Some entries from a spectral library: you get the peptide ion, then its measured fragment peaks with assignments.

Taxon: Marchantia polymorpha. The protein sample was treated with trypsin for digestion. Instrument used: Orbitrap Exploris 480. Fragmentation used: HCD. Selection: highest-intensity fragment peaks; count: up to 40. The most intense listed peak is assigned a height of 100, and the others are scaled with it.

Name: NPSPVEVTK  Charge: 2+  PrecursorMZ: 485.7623
129.102	35	y1-H2O
130.086	23	y1-NH3
136.075	8	?
147.113	41	y1
157.097	28	PS-CO internal
169.133	14	PV-CO internal
181.097	12	?
184.108	14	a2
185.092	26	PS internal
187.107	60	?
195.076	41	b2-NH3
197.128	12	PV internal
212.103	53	b2
230.149	10	y2-H2O
233.128	23	?
240.098	8	?
248.160	51	y2
261.123	11	?
264.097	8	?
265.081	30	?
282.108	15	b3-NH3
292.129	26	?
299.133	8	b3
320.123	43	?
326.170	27	PVE internal
336.699	33	y6^2
347.228	39	y3
391.198	11	?
413.202	12	SPVE internal
419.191	16	?
425.238	19	PVEV internal
428.741	17	y8^2
468.736	44	?
476.271	56	y4
548.234	10	?
575.339	25	y5
644.397	13	?
672.391	100	y6
759.424	40	y7
839.409	10	?
Confidence: 0.99

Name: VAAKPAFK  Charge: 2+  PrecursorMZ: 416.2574
120.081	8	imm. F
129.102	96	y1-H2O
130.086	29	y1-NH3
136.075	4	?
143.118	53	a2
147.113	28	y1
148.097	5	?
169.097	10	PA internal
171.113	35	b2
173.128	7	?
175.119	7	?
200.139	13	AK internal
201.065	5	?
212.103	22	?
274.165	4	?
276.170	4	y2-H2O
294.181	20	y2
295.686	4	y5^2
310.647	4	?
316.166	20	PAF internal
331.205	8	y6^2
366.723	43	y7^2
369.718	5	?
370.214	10	?
399.237	4	?
406.738	20	?
444.259	13	y4-H2O
462.270	100	y4
479.266	6	?
484.347	5	?
498.268	5	?
515.296	5	?
586.333	10	?
590.366	19	y5
643.391	5	?
661.403	47	y6
683.389	9	?
719.393	7	?
732.439	49	y7
757.426	4	?
Confidence: 0.99

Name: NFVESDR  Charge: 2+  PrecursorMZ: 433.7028
120.081	52	imm. F
129.102	44	?
130.065	13	?
130.086	20	?
131.081	26	?
136.075	12	?
147.113	59	?
158.092	5	y1-NH3
159.076	62	?
172.075	5	?
175.086	19	?
175.119	35	y1
201.123	5	VE-CO internal
217.097	20	?
219.149	10	?
229.118	4	VE internal
234.123	98	a2
240.134	18	?
245.092	5	b2-NH3
257.128	6	?
258.144	65	?
262.118	17	b2
276.155	54	?
288.118	17	?
290.146	4	y2
299.139	13	?
302.150	5	?
327.133	5	?
347.192	18	?
360.151	8	y3-NH3
361.186	5	b3
377.177	28	y3
381.674	6	?
416.212	8	?
416.676	9	?
488.210	16	y4-H2O
506.219	86	y4
605.288	100	y5
752.356	8	y6
762.337	22	?
Confidence: 0.99

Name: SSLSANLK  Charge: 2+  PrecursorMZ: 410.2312
129.066	23	?
129.102	24	y1-H2O
130.086	10	y1-NH3
143.118	7	?
147.076	61	a2
147.112	27	y1
157.061	5	b2-H2O
159.076	9	SA internal
171.112	8	?
171.149	51	?
173.128	28	SL-CO internal
175.071	29	b2
175.119	4	?
183.113	5	SL-H2O internal
186.087	7	AN internal
199.144	13	?
200.139	5	?
201.087	5	?
201.123	13	SL internal
260.196	32	y2
270.144	12	b3-H2O
273.119	25	SAN internal
343.124	5	?
357.212	7	y3-NH3
358.209	7	?
361.136	10	?
374.239	12	y3
386.202	12	LSAN internal
445.276	18	y4
446.224	5	b5
462.256	8	?
478.260	4	?
515.282	5	y5-NH3
532.307	100	y5
620.323	37	?
645.391	40	y6
648.345	7	?
705.317	5	?
719.388	16	?
732.423	8	y7
Confidence: 0.99

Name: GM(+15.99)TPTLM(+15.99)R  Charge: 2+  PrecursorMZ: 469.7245
124.039	85	?
129.102	14	?
130.086	6	?
141.065	13	b2-CH4SO
169.097	8	?
175.119	27	y1
181.097	6	?
186.123	7	?
188.037	43	?
205.064	64	b2
214.118	10	?
215.102	10	?
242.113	20	b3-CH4SO
260.106	6	?
285.173	8	y5-CH4SO^2
288.101	7	b3-H2O
305.171	9	?
306.112	16	b3
317.173	21	y5^2
322.154	6	y2
326.692	15	?
329.146	7	?
337.170	18	?
347.166	9	?
358.691	23	y6-H2O^2
396.721	15	?
400.209	7	?
428.720	14	?
435.238	8	y3
472.287	12	y4-CH4SO
510.230	23	?
536.285	14	y4
569.339	100	y5-CH4SO
626.362	10	?
633.338	68	y5
652.375	6	?
670.387	45	y6-CH4SO
723.341	13	?
734.385	23	y6
838.369	16	?
Confidence: 0.99